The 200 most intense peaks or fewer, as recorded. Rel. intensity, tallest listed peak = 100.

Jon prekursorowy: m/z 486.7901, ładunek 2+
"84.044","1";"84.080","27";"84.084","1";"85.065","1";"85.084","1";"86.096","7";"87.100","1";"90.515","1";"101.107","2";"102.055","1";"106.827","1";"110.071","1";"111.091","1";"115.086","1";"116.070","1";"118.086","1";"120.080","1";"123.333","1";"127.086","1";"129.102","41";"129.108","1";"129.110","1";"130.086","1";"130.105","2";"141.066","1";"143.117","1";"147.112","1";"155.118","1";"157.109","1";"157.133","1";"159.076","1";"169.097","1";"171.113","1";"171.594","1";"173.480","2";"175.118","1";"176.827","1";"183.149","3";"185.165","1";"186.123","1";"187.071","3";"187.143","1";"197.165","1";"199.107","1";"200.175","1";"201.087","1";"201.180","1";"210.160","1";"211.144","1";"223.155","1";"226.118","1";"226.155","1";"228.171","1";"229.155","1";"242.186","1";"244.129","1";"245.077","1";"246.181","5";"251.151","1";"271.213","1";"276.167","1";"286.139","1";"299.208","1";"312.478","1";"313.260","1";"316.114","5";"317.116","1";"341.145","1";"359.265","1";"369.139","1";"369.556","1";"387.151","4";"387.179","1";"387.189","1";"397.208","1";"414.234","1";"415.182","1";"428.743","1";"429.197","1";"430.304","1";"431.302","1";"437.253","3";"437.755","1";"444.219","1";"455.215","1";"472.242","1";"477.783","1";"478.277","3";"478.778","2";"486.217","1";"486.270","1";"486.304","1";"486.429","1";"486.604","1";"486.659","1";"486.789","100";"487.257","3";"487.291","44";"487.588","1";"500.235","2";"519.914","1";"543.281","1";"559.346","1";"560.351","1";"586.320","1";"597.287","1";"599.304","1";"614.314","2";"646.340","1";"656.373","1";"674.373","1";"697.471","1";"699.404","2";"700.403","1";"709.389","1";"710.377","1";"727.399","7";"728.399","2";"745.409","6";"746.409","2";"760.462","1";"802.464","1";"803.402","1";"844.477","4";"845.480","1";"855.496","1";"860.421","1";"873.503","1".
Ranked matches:
1. KVADEALKV (0.99)
Elemental formula: C43H77N11O14; Cleavages seen: 8 of 8; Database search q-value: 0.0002; Protein: E3 ubiquitin-protein ligase TTC3 (TTC3, P53804); Location: 411-419; Organism: Homo sapiens; Precursor neutral mass: 971.566 Da; Residues whose order the peaks leave open: none
Ion assignments: 118.086 (y1+), 246.181 (y2+), 359.265 (y3+), 430.304 (y4+), 559.346 (y5+), 674.373 (y6+), 745.409 (y7+), 844.477 (y8+), 228.171 (b2+), 299.208 (b3+), 414.234 (b4+), 543.281 (b5+), 614.314 (b6+), 727.399 (b7+), 855.496 (b8+), 229.155 (y2-NH3+), 210.160 (b2-H2O+), 211.144 (b2-NH3+), 397.208 (b4-NH3+), 199.107 (b4-NH3++), 597.287 (b6-NH3+), 709.389 (b7-H2O+), 710.377 (b7-NH3+), 101.107 (a1+), 200.175 (a2+), 271.213 (a3+), 586.320 (a6+), 699.404 (a7+), 477.783 (precursor-H2O++), 478.277 (precursor-NH3++), 486.789 (precursor++), 286.139 (int(VAD)), 316.114 (int(ADE)), 387.151 (int(ADEA)), 415.182 (int(VADE)), 429.197 (int(DEAL)), 84.044 (E-H2O immonium), 84.080 (K-NH3 immonium), 86.096 (L/I immonium), 102.055 (E immonium), 85.084 (K-NH3 immonium isotope), 87.100 (L/I immonium isotope), 317.116 (int(ADE) isotope), 478.778 (precursor-NH3++ isotope), 487.291 (precursor++ isotope), 560.351 (y5+ isotope), 700.403 (a7+ isotope), 728.399 (b7+ isotope), 746.409 (y7+ isotope), 845.480 (y8+ isotope)

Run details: Biological source: Homo sapiens. Recorded for this sample: run type: fraction series; strain: SK-N-MC expressing HLA-A*02:01; material: cells; health: Ewing sarcoma; treatment: interferon gamma; dose: 100 IU/mL; time: 24 h; extract: HLA class I peptides (bb7.2 immunoprecipitation); fraction: 4. The samples were not digested with a protease. Instrument = Orbitrap Fusion; fragmentation = HCD.